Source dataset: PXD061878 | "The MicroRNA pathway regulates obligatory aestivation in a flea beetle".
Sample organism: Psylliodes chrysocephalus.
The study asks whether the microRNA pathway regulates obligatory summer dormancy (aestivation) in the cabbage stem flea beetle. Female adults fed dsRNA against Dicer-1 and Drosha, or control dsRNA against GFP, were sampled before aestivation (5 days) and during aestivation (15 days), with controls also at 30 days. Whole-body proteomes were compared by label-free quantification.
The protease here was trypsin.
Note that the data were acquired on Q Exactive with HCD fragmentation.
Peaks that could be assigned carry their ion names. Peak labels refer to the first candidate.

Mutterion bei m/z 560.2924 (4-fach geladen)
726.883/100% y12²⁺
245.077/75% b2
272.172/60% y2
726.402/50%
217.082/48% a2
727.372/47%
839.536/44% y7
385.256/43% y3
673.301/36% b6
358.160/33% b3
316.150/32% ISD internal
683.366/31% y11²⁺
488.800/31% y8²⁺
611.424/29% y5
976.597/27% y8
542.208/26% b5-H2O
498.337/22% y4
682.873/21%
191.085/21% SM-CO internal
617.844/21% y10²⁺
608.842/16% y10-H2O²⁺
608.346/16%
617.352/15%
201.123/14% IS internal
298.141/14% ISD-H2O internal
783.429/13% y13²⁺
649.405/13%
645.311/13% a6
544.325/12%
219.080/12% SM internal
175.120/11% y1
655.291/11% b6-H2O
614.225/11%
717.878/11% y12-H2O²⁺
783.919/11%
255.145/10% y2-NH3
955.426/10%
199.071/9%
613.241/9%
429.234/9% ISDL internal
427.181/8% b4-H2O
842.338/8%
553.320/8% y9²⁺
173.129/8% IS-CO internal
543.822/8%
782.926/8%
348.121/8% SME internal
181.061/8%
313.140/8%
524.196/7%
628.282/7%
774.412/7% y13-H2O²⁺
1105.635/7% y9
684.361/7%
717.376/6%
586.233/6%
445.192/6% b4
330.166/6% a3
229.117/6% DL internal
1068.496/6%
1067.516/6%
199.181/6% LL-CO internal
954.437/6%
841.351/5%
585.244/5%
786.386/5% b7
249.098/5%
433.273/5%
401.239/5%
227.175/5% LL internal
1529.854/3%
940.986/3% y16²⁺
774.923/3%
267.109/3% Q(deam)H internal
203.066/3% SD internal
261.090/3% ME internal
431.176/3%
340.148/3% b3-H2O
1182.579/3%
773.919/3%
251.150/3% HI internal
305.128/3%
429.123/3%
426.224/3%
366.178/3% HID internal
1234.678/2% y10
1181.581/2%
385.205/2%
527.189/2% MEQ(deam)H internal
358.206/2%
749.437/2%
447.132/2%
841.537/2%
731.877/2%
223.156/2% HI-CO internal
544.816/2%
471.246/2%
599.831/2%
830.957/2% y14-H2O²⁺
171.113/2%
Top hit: DEISDLLSMEQ(deam)HIDLIIPR
Est. probability: 90%
Competing matches: none found
Chemical formula: C97H160N24O34S
Monoisotopic mass: 2237.1249 Da
Mass error: +6.9 ppm
Matched intensity: 70%
Bonds covered: 15 of 18
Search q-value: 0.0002
Organism: Psylliodes chrysocephalus
Order not shown by the fragments: D1-E2, D5-L6, I13-D14